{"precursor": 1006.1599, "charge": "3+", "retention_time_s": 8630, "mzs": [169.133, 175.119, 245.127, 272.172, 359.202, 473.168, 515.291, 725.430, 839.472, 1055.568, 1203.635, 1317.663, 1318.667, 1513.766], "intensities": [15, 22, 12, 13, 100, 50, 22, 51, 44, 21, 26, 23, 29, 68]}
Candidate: VVPMEDMPFLADGTPVDFCLNPLGVPSR (90%)
Chemical formula: C135H210N32O40S3; Monoisotopic mass: 3015.4544 Da; Error: +1.1 ppm; Share of listed intensity explained: 89%; Cleavages seen: 8 of 27; Measured neutral mass: 3015.458 Da; Order not fixed by the main ion series: V1-T14, P15-V16, D17-F18, C19-L20, P22-L23, G24-V25, P26-S27
Explained peaks: 175.119 -> y1+; 245.127 -> y2-NH3+; 359.202 -> y3+; 473.168 -> internal PMED; 515.291 -> y5+; 725.430 -> y7+; 839.472 -> y8+; 1055.568 -> y10+; 1317.663 -> y12+; 1318.667 -> y12+ M+1; 1513.766 -> y14+

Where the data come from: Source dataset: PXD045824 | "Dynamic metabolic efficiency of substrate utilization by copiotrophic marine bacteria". Species in the dataset: Alteromonas macleodii and Ruegeria pomeroyi DSS-3. Conditions of this sample: strain: DSS-3; material: cells; medium: acetate. The sample was digested using trypsin. The measurements were made on Orbitrap Fusion.